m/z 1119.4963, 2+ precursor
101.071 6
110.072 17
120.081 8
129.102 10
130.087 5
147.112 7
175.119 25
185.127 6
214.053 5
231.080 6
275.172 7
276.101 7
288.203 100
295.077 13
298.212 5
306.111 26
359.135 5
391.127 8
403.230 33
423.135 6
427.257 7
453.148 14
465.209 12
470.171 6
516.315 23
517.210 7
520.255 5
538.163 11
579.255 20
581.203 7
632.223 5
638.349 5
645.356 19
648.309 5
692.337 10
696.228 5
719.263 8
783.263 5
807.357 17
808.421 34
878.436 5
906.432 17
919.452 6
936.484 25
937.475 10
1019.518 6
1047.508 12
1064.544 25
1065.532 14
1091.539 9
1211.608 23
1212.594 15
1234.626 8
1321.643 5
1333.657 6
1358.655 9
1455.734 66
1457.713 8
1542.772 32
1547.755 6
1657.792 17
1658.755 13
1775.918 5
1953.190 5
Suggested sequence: SAM[+15.9949]M[+15.9949]QDSPFFQQYELDLR, probability 99%
Mods: oxidation on M3 and oxidation on M4; Molecular formula: C97H144N24O33S2; Monoisotopic mass: 2236.9769 Da; Error: +0.5 ppm; From protein: Ribosomal protein S6 kinase alpha-4 (RPS6KA4, O75676); Residues: 396-413; Species: Homo sapiens; Neutral mass: 2236.978 Da
Peak labels: y1 175.119; y2 288.203; y3 403.230; y4 516.315; y5 645.356; y6 808.421; y7 936.484; y8 1064.544; y9 1211.608; y10 1358.655; y11 1455.734; y12 1542.772; y13 1657.792; b3 306.111; b4 453.148; b5 581.203; b6 696.228; b7 783.263; y7-NH3 919.452; y8-NH3 1047.508; b5-CH4SO 517.210; b7-CH4SO 719.263; int. M[+15.9949]Q 276.101; int. M[+15.9949]M[+15.9949] 295.077; int. M[+15.9949]QD 391.127; int. M[+15.9949]M[+15.9949]Q 423.135; int. PFFQ 520.255; int. M[+15.9949]M[+15.9949]QD 538.163; imm Q 101.071; imm F 120.081

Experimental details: Organism of origin: Homo sapiens. VCaP cells lysed in 5% SDS, trypsin digestion (S-trap), high-pH reverse phase fractionation into 6 fractions, 2 h nanoLC-MS/MS on Q Exactive Plus, label-free quantification with MaxQuant. Conditions of this sample: strain: VCaP; material: prostate cancer cell line. Digestion was done with trypsin. Mass spectrometer: Q Exactive Plus. Fragmentation method: HCD.